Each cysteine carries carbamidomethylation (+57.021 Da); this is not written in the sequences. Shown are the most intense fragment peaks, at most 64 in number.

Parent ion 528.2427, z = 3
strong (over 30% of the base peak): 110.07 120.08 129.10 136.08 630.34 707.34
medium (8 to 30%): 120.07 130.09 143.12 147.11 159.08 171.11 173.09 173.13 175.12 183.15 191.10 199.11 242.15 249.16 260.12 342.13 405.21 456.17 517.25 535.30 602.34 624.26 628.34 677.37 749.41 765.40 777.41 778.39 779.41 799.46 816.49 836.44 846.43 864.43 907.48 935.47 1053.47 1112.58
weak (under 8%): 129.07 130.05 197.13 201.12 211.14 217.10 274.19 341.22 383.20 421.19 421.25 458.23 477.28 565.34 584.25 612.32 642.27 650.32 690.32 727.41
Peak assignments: y1 = 175.12, y2 = 274.19, y3 = 421.25, y4 = 535.30, y5 = 650.32, y6 = 707.34, b4 = 456.17, b6 = 642.27, y6-NH3 = 690.32, b6-H2O = 624.26, internal PDE = 342.13, F immonium = 120.08, Y immonium = 136.08
Best candidate: NPDEVSYAGDNFVR
Chance of being right: 0.99
Modified residues: none | Elemental formula: C68H99N19O25 | Precursor error: +0.2 ppm | Bonds covered: 8 of 13 | Source protein: Pre-mRNA-splicing factor SLU7 (Slu7, Q8BHJ9) | Protein positions: 303-316 | Protein's organism: Mus musculus | Order not fixed by the main ion series: N1-E4, V5-S6, Y7-A8
Probably co-isolated: KVIQYLAHVASSHK, 3+, precursor 527.64. Ions: y1 = 147.11, y4 = 458.23, y6 = 628.34, y7 = 765.40, b7 = 816.49, y8 = 836.44, y10 = 1112.58

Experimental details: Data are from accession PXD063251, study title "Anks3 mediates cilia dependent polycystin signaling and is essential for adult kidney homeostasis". In terms of species, the sample is from Mus musculus. Anti-Anks3 immunoprecipitation with Protein G magnetic beads; SDS-PAGE, 75 kDa band excised, in-gel reduction, alkylation and trypsin digestion; nanoACQUITY C18 nanoLC, Orbitrap HCD MS/MS, label-free quantitation, triplicate injections. Recorded for this sample: strain: Pkd1 flox/flox; Pax8rtTA; TetOCre; material: primary kidney cell culture; extract: anti-Anks3 immunoprecipitate, 75 kDa gel band. For digestion, trypsin was used. For these measurements the instrument was Q Exactive Plus.